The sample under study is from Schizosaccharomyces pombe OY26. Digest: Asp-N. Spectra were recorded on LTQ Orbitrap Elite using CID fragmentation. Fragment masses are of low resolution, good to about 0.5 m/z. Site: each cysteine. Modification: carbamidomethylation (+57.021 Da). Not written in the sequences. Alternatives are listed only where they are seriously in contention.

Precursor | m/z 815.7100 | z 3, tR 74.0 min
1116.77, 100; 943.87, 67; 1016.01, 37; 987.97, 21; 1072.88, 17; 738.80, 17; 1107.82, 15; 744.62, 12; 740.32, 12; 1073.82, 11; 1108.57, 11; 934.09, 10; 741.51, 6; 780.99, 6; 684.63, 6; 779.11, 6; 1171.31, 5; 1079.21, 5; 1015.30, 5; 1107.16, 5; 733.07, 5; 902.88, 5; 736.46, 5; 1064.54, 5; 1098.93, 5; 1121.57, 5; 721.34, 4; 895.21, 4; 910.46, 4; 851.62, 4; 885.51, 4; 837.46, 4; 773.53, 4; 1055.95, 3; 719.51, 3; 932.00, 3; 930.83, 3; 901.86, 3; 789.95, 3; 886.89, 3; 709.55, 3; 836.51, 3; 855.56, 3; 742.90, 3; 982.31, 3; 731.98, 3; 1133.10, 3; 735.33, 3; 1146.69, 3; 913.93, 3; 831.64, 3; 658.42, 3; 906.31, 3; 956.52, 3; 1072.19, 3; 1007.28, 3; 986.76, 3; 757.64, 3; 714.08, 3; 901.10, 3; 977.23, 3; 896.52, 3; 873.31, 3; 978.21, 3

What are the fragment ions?
mz,ion
740.32,y7
943.87,y17++
1072.88,y20++
744.62,y21+++
741.51,y7 iso1

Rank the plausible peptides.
{"DVSNGSPSIITNKNYDPSHDVEG": "99%"}

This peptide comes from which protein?
3-isopropylmalate dehydratase (leu2, O14289), residues 481 to 503.

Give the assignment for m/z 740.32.
Peak m/z 740.32 -> y7: the last 7 residues (PSHDVEG), charge 1+.

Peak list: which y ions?
y7, y17, y20 and y21.